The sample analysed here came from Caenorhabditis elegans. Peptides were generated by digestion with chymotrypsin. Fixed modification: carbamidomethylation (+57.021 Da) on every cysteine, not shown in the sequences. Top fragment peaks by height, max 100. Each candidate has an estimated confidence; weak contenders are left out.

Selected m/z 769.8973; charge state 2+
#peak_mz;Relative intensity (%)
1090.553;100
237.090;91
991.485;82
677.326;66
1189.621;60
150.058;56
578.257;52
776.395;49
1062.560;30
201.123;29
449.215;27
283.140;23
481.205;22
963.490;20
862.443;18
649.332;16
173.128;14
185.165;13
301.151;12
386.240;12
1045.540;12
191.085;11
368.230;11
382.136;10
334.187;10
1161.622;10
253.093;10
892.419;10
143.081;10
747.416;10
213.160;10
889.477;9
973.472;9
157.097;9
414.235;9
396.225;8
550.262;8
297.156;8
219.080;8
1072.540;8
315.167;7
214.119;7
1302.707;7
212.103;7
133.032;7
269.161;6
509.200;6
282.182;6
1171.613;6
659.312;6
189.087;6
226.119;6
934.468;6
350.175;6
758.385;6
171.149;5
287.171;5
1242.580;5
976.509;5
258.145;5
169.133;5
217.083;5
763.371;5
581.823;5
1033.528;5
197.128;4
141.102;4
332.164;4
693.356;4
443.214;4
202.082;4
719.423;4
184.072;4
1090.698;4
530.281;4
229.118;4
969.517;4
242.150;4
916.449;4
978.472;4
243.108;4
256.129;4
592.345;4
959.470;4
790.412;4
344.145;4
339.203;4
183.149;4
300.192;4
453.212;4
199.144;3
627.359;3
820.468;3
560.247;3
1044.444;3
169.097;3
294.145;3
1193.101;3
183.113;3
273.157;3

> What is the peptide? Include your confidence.
VGGSIPVHDEVVISM
Conf.: confident

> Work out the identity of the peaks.
y1+ = 150.058 | b2+ = 157.097 | internal PV-CO = 169.133 | internal VV-CO = 171.149 | internal SI-CO = 173.128 | internal SI-H2O = 183.113 | internal GGS-H2O = 184.072 | internal VI-CO = 185.165 | internal PV = 197.128 | internal VV = 199.144 | internal SI = 201.123 | internal GGS = 202.082 | internal VI = 213.160 | b3+ = 214.119 | y2-H2O+ = 219.080 | internal EV = 229.118 | y2+ = 237.090 | internal HD = 253.093 | internal GSI = 258.145 | a4+ = 273.157 | internal VIS-H2O = 282.182 | b4-H2O+ = 283.140 | internal VIS = 300.192 | b4+ = 301.151 | internal GGSI = 315.167 | y3-H2O+ = 332.164 | internal PVH = 334.187 | internal DEV = 344.145 | y3+ = 350.175 | internal HDE = 382.136 | a5+ = 386.240 | b5-H2O+ = 396.225 | b5+ = 414.235 | internal DEVV = 443.214 | internal PVHD = 449.215 | internal VHDE = 481.205 | internal PVHDE = 578.257 | b7-H2O+ = 592.345 | internal PVHDEV = 677.326 | a8+ = 719.423 | b8+ = 747.416 | b9+ = 862.443 | a10+ = 963.490 | b10-H2O+ = 973.472 | b10+ = 991.485 | a11+ = 1062.560 | b11-H2O+ = 1072.540 | b11+ = 1090.553 | a12+ = 1161.622 | b12-H2O+ = 1171.613 | b12+ = 1189.621 | b13+ = 1302.707

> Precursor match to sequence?
Taking 769.8978 as the calculated m/z, the error equals -0.6 ppm.

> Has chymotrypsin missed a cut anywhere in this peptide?
It has none.

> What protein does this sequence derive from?
D-2-hydroxyglutarate dehydrogenase, mitochondrial (dhgd-1, G5EE46), residues 103 to 117.